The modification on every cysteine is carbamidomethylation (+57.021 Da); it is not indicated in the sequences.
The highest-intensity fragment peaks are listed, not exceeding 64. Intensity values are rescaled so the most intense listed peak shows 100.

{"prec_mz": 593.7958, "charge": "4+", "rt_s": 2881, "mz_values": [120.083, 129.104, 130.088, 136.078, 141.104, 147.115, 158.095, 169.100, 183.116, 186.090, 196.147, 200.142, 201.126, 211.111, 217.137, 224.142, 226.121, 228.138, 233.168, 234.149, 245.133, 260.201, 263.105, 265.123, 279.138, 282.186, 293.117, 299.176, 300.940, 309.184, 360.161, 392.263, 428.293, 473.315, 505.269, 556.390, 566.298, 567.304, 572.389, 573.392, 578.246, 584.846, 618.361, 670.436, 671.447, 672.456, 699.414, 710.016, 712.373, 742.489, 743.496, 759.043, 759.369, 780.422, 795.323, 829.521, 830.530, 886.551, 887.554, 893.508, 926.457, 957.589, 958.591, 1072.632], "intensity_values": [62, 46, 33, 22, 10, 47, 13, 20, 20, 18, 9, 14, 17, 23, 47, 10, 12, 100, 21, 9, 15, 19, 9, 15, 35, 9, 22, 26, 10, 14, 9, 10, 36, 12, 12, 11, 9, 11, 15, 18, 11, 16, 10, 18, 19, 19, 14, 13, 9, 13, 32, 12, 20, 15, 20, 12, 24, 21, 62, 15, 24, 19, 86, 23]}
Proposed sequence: PFDETMRYDFGDDLNKPAIK
Reliability: 0.99
Modifications: none
Formula: C106H158N26O34S
Calculated monoisotopic mass: 2371.1154 Da
Mass error: +16.3 ppm
Intensity explained: 31%
Bond coverage: 10 of 19
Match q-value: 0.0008
Neutral mass: 2371.154 Da
Residues the ladder does not order: E4-D9, F10-D13, P17-A18
Fragment ions:
mz,ion
120.083,immonium F
129.104,y1-H2O
130.088,y1-NH3
136.078,immonium Y
147.115,y1
217.137,a2
245.133,b2
260.201,y2
282.186,internal-PAI
360.161,b3
392.263,y7^2
428.293,y4
556.390,y5
578.246,b9^2
670.436,y6
710.016,y18^3
759.043,y19^3
795.323,b13^2

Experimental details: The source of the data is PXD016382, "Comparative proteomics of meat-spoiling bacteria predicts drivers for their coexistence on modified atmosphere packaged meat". Conditions of this sample: material: bacterial cells; medium: meat simulation medium; time: exponential growth phase. Proteins were digested with trypsin. Spectra from Q Exactive HF-X, fragmentation method HCD.